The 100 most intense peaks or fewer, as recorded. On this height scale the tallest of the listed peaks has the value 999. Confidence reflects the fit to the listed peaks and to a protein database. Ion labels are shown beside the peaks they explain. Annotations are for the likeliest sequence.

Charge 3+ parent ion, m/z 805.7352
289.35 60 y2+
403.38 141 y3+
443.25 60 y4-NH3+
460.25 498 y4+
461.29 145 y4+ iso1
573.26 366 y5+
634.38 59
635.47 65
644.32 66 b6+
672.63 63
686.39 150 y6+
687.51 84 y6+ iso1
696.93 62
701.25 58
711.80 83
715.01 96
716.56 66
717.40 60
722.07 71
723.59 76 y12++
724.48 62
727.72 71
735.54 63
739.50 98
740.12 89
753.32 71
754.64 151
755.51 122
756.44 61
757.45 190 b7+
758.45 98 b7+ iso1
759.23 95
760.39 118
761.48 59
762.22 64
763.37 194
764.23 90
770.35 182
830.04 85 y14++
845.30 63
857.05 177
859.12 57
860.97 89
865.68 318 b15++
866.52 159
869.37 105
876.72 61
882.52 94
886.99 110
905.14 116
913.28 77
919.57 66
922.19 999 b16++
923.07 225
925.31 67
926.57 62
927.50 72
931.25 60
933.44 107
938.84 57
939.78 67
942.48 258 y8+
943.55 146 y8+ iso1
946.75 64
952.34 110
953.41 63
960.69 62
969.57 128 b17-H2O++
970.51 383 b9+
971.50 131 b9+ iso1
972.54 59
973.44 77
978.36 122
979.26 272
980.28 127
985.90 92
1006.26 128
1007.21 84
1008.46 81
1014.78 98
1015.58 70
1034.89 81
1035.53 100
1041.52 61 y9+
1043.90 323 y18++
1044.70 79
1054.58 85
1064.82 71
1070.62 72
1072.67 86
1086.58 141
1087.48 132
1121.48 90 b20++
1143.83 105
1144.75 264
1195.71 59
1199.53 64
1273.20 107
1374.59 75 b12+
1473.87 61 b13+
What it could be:
#1 DTLGQEINVTC[Carbamidomethyl]E[Methyl]VQQLLGNNR (90%)
Explained intensity: 41%
Bonds covered: 12 of 20
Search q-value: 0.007
Source protein: ATP synthase subunit beta, chloroplastic (atpB, P19366)
Position in protein: 53-73
Species: Arabidopsis thaliana
Observed mass: 2414.184 Da
Stretches of unproven order: D1-L3, G4-E6, N8-V9, T10-E12

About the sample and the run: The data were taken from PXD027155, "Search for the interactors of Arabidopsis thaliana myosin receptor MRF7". The sample is from Arabidopsis thaliana. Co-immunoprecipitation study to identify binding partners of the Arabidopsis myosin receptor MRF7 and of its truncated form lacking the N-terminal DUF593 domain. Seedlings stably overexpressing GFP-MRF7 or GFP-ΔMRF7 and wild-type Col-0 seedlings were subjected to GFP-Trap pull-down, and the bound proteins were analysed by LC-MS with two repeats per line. Experimental condition: strain: Col-0; material: whole seedlings; genotype: overexpression of GFP-ΔMRF7 (lacking DUF593); treatment: GFP-Trap pull-down; time: 2 weeks; medium: half-strength MS agar; extract: GFP-Trap co-immunoprecipitate, in-gel trypsin digest. Proteins were cut into peptides with trypsin. Fragmentation: CID; instrument: LTQ Orbitrap Velos. Low-resolution MS/MS; allow 0.5 m/z on fragment masses.